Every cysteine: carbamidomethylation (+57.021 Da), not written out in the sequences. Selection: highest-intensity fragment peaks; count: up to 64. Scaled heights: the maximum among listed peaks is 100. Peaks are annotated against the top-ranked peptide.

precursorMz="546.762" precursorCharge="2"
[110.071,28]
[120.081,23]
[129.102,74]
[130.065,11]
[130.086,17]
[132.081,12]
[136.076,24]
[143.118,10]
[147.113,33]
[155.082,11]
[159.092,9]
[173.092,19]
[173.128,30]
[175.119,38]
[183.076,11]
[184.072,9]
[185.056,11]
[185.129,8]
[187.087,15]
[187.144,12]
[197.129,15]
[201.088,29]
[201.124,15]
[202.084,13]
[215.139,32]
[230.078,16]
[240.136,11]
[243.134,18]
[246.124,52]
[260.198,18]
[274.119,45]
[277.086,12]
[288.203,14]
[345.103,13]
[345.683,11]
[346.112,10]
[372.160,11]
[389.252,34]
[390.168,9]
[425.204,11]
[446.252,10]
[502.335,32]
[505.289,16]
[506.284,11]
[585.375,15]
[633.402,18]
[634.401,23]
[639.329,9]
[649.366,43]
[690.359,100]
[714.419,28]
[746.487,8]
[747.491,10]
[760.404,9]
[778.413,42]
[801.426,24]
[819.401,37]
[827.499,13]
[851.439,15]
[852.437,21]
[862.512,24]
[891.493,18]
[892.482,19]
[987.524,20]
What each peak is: immonium W 159.092, y1 175.119, a2 246.124, b2 274.119, y6 2+ 345.683, y6 690.359, y7 819.401
Proposed peptide: SWEPSMLSR (0.99)
PTMs: none; Monoisotopic mass: 1091.5070 Da; Share of listed intensity explained: 22%; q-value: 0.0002; Precursor neutral mass: 1091.509 Da; Order taken from the database: S1-W2, P4-S8

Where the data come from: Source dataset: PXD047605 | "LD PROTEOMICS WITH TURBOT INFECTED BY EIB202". The biological source of the sample is Scophthalmus maximus. The proteins were cleaved with trypsin. Instrument: Q Exactive HF; fragmentation: HCD.